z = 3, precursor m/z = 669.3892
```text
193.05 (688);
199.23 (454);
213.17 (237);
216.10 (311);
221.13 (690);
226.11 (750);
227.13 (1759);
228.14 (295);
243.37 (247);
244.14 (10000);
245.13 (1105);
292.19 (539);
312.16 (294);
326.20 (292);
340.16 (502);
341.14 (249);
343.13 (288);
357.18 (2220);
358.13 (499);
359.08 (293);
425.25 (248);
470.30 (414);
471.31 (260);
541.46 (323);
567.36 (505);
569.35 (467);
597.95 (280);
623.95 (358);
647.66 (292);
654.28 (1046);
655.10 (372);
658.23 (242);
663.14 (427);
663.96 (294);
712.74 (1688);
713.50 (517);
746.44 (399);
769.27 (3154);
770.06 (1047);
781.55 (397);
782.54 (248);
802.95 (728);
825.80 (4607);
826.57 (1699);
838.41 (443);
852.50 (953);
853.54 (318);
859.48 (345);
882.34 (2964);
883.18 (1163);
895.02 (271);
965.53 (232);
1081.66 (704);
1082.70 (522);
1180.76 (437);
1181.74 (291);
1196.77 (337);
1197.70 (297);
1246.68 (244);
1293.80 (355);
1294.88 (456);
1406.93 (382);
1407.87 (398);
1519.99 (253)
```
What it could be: {"DQIIIVQDTKAPDLVIPK": "99%"}
Modifications: none | Calculated mass: 2005.1459 Da | Share of listed intensity explained: 60% | Bond coverage: 8 of 17 | Protein: Type 3a cellulose-binding domain protein (Ccel_1491, B8I218) | Residues: 680-697 | Stretches of unproven order: D1-I4, V6-Q7, T9-K10, P12-D13, L14-I16, P17-K18
Matched peaks: 244.14: y(2) +PK; 569.35: y(5) +LVI; 781.55: y(7) +PD; 852.50: y(8) +A; 1081.66: y(10) +TK; 541.46: y(10)(2+); 1196.77: y(11) +D; 712.74: y(13)(2+) +VQ; 769.27: y(14)(2+) +I; 470.30: b(4); 216.10: a(2); 227.13: y(2)-17 or b(2)-17; 357.18: b(3) or y(3); 825.80: y(15)(2+) or b(15)(2+); 882.34: y(16)(2+) or b(16)(2+); 782.54: y(7)+i; 853.54: y(8)+i; 1082.70: y(10)+i; 1197.70: y(11)+i

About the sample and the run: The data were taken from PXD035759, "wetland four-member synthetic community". Experimental condition: organism: Ruminiclostridium cellulolyticum + Desulfovibrio vulgaris + Methanospirillum hungatei + Methanosaeta concilii; strain: H10 + Hildenborough + JF-1 + GP6; material: cells (quad-culture cell pellet); medium: modified VM medium with 10 g/L cellulose. The protein sample was treated with trypsin for digestion. Spectra were recorded on LTQ Orbitrap Elite using HCD fragmentation. Fragment tolerance: 0.5 m/z.